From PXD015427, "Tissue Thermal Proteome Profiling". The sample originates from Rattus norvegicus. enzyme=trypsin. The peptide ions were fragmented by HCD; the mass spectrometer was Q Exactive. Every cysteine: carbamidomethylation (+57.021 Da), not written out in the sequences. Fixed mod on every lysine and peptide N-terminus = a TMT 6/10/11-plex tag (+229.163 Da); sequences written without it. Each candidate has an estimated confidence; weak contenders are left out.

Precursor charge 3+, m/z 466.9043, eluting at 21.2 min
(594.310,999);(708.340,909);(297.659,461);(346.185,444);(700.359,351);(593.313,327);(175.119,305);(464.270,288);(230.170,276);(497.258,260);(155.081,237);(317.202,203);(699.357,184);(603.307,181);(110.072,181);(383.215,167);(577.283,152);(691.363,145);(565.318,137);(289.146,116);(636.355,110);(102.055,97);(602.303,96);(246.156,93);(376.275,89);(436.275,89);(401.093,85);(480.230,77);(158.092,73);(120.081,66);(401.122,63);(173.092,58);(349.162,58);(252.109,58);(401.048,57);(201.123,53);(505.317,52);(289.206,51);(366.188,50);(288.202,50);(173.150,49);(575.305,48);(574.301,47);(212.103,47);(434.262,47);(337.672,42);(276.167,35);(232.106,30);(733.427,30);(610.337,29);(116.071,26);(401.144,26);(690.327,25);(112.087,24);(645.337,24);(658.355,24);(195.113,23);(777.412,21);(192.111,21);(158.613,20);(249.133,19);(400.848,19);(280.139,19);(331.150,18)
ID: SFEDPPNHAR, 0.99
Calculated mass: 1397.6891 Da
Matched intensity: 73%
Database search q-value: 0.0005
Protein match: DNA (cytosine-5)-methyltransferase 1 (Dnmt1, Q9Z330)
Position in protein: 1100-1109
Organism: Rattus norvegicus
Order not fixed by the main ion series: none
Peaks accounted for:
(594.310,999) y5;(708.340,909) b4;(297.659,461) y5 2+;(346.185,444) y6 2+;(700.359,351) ?;(593.313,327) b3;(175.119,305) y1;(464.270,288) b2;(230.170,276) tag ion;(497.258,260) y4;(155.081,237) ?;(317.202,203) b1;(699.357,184) ?;(603.307,181) ?;(110.072,181) imm(H);(383.215,167) y3;(577.283,152) ?;(691.363,145) y6;(565.318,137) a3;(289.146,116) y5-NH3 2+;(636.355,110) ?;(102.055,97) imm(E);(602.303,96) ?;(246.156,93) y2;(376.275,89) ?;(436.275,89) a2;(401.093,85) ?;(480.230,77) y4-NH3;(158.092,73) y1-NH3;(120.081,66) imm(F);(401.122,63) ?;(173.092,58) ?;(349.162,58) int PNH;(252.109,58) int NH;(401.048,57) ?;(201.123,53) ?;(505.317,52) ?;(289.206,51) a1;(366.188,50) y3-NH3;(288.202,50) ?;(173.150,49) ?;(575.305,48) b3-H2O;(574.301,47) ?;(212.103,47) int PN;(434.262,47) ?;(337.672,42) y6-NH3 2+;(276.167,35) ?;(232.106,30) ?;(733.427,30) ?;(610.337,29) ?;(116.071,26) ?;(401.144,26) ?;(690.327,25) b4-H2O;(112.087,24) imm(R-NH3);(645.337,24) ?;(658.355,24) ?;(195.113,23) int PP;(777.412,21) ?;(192.111,21) y3 2+;(158.613,20) ?;(249.133,19) y4 2+;(400.848,19) ?;(280.139,19) ?;(331.150,18) ?